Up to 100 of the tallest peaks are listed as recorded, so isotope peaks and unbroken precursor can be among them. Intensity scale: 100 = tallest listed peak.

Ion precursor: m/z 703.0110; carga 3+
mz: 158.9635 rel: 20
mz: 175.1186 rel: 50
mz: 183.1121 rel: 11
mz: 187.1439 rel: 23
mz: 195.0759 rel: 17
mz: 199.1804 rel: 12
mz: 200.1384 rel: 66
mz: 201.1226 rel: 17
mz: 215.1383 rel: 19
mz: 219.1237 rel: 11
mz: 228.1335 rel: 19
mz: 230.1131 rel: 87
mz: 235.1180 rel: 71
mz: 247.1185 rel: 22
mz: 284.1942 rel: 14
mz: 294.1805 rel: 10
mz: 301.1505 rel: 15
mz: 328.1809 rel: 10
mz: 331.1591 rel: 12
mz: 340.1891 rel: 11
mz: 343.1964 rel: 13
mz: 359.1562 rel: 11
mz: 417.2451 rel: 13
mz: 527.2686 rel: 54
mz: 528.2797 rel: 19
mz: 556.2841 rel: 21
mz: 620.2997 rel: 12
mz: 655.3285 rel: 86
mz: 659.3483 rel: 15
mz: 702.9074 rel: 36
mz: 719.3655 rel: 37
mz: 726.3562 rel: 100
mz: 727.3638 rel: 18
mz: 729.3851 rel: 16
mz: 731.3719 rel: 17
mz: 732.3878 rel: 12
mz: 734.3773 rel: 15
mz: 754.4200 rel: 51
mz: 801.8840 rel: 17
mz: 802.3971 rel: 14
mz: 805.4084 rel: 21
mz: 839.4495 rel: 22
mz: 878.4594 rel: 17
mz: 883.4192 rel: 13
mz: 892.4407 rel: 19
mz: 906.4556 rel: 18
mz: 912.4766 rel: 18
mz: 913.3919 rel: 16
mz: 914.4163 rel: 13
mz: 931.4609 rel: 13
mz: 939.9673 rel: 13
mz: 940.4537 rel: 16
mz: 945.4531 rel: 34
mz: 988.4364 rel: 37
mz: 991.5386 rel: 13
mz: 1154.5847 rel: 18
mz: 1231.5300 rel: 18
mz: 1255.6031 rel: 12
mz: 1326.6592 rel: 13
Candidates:
  NLPHTTLVNEC(+45.99)IAQSHQR	good
Modifications: methylthio (MMTS) blocking on C11
Chemical formula: C87H143N29O28S2
Theoretical neutral mass: 2106.0099 Da
Backbone bonds with an ion: 8 of 17
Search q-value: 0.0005
Protein match: Cell division control protein 53 (CDC53, Q12018)
Taxon: Saccharomyces cerevisiae
Residues the ladder does not order: N1-L2, P3-V8, N9-E10, S15-Q17
Fragment matches: 175.12 is y1; 527.27 is y4; 655.33 is y5; 726.36 is y6; 839.45 is y7; 988.44 is y8; 1231.53 is y10; 940.45 is y16++; 228.13 is b2; 883.42 is y15-NH3++; 200.14 is a2; 727.36 is y6 isotope

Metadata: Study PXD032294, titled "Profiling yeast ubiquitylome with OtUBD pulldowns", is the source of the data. Origin (species): Saccharomyces cerevisiae. Recorded for this sample: material: whole cell lysate, affinity pulldown eluate; medium: YPD; time: mid-exponential phase. Digestion enzyme: trypsin. MS/MS acquired on Q Exactive.